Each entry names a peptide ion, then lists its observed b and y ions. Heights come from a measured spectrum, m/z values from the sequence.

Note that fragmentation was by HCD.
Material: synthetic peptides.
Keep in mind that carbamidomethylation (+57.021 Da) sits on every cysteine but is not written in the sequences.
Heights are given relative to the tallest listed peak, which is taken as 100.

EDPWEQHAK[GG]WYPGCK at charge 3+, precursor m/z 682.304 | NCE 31
m/z: 147.11 Int.: 10 [y1+]
m/z: 231.11 Int.: 3 [y4++]
m/z: 245.08 Int.: 15 [b2+]
m/z: 307.14 Int.: 10 [y2+]
m/z: 342.13 Int.: 2 [b3+]
m/z: 364.16 Int.: 8 [y3+]
m/z: 461.22 Int.: 100 [y4+]
m/z: 526.75 Int.: 2 [y7++]
m/z: 562.27 Int.: 7 [y8++]
m/z: 624.28 Int.: 27 [y5+]
m/z: 630.80 Int.: 20 [y9++]
m/z: 694.83 Int.: 12 [y10++]
m/z: 759.35 Int.: 52 [y11++]
m/z: 810.36 Int.: 23 [y6+]
m/z: 852.39 Int.: 68 [y12++]
m/z: 900.92 Int.: 60 [y13++]
m/z: 958.43 Int.: 2 [y14++]
m/z: 1052.50 Int.: 10 [y7+]
m/z: 1123.54 Int.: 10 [y8+]
m/z: 1260.59 Int.: 5 [y9+]

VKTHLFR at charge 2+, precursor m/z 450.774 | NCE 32
m/z: 175.12 Int.: 11 [y1+]
m/z: 228.17 Int.: 13 [b2+]
m/z: 286.67 Int.: 16 [y4++]
m/z: 322.19 Int.: 9 [y2+]
m/z: 329.22 Int.: 3 [b3+]
m/z: 337.19 Int.: 18 [y5++]
m/z: 401.24 Int.: 25 [y6++]
m/z: 435.27 Int.: 21 [y3+]
m/z: 466.28 Int.: 1 [b4+]
m/z: 572.33 Int.: 38 [y4+]
m/z: 673.38 Int.: 100 [y5+]
m/z: 801.47 Int.: 10 [y6+]

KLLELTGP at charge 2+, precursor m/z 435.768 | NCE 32
m/z: 116.07 Int.: 85 [y1+]
m/z: 173.09 Int.: 100 [y2+]
m/z: 242.19 Int.: 3 [b2+]
m/z: 274.14 Int.: 9 [y3+]
m/z: 355.27 Int.: 7 [b3+]
m/z: 387.22 Int.: 2 [y4+]
m/z: 484.31 Int.: 12 [b4+]
m/z: 597.40 Int.: 9 [b5+]
m/z: 698.44 Int.: 7 [b6+]
m/z: 755.47 Int.: 7 [b7+]

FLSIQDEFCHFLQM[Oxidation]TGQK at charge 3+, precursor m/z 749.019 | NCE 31
m/z: 147.11 Int.: 11 [y1+]
m/z: 261.16 Int.: 68 [b2+]
m/z: 275.17 Int.: 6 [y2+]
m/z: 332.19 Int.: 19 [y3+]
m/z: 348.19 Int.: 30 [b3+]
m/z: 433.24 Int.: 19 [y4+]
m/z: 553.28 Int.: 7 [y9++]
m/z: 580.28 Int.: 13 [y5+]
m/z: 633.29 Int.: 8 [y10++]
m/z: 706.83 Int.: 10 [y11++]
m/z: 708.33 Int.: 14 [y6+]
m/z: 771.35 Int.: 15 [y12++]
m/z: 821.42 Int.: 18 [y7+]
m/z: 828.86 Int.: 28 [y13++]
m/z: 833.39 Int.: 3 [b13++]
m/z: 892.89 Int.: 36 [y14++]
m/z: 949.43 Int.: 21 [y15++]
m/z: 968.49 Int.: 17 [y8+]
m/z: 992.95 Int.: 100 [y16++]
m/z: 1049.49 Int.: 8 [y17++]
m/z: 1049.97 Int.: 8 [b17++]
m/z: 1105.55 Int.: 13 [y9+]
m/z: 1265.58 Int.: 8 [y10+]
m/z: 1277.56 Int.: 7 [b10+]
m/z: 1412.64 Int.: 6 [y11+]
m/z: 1541.69 Int.: 2 [y12+]
m/z: 1656.71 Int.: 3 [y13+]

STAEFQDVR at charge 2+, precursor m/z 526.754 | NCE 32
m/z: 175.12 Int.: 13 [y1+]
m/z: 189.09 Int.: 35 [b2+]
m/z: 260.12 Int.: 6 [b3+]
m/z: 274.19 Int.: 73 [y2+]
m/z: 332.67 Int.: 7 [y5++]
m/z: 389.17 Int.: 8 [b4+]
m/z: 389.21 Int.: 15 [y3+]
m/z: 432.71 Int.: 2 [y7++]
m/z: 483.24 Int.: 1 [y8++]
m/z: 517.27 Int.: 29 [y4+]
m/z: 664.34 Int.: 86 [y5+]
m/z: 793.38 Int.: 65 [y6+]
m/z: 864.42 Int.: 100 [y7+]
m/z: 965.47 Int.: 1 [y8+]

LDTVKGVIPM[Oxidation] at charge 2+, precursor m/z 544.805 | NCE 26
m/z: 166.05 Int.: 6 [y1+]
m/z: 229.12 Int.: 4 [b2+]
m/z: 263.11 Int.: 100 [y2+]
m/z: 330.17 Int.: 2 [b3+]
m/z: 376.19 Int.: 4 [y3+]
m/z: 429.23 Int.: 2 [b4+]
m/z: 557.33 Int.: 1 [b5+]
m/z: 660.37 Int.: 3 [y6+]
m/z: 713.42 Int.: 10 [b7+]
m/z: 759.44 Int.: 2 [y7+]
m/z: 826.50 Int.: 56 [b8+]
m/z: 860.49 Int.: 4 [y8+]
m/z: 975.52 Int.: 2 [y9+]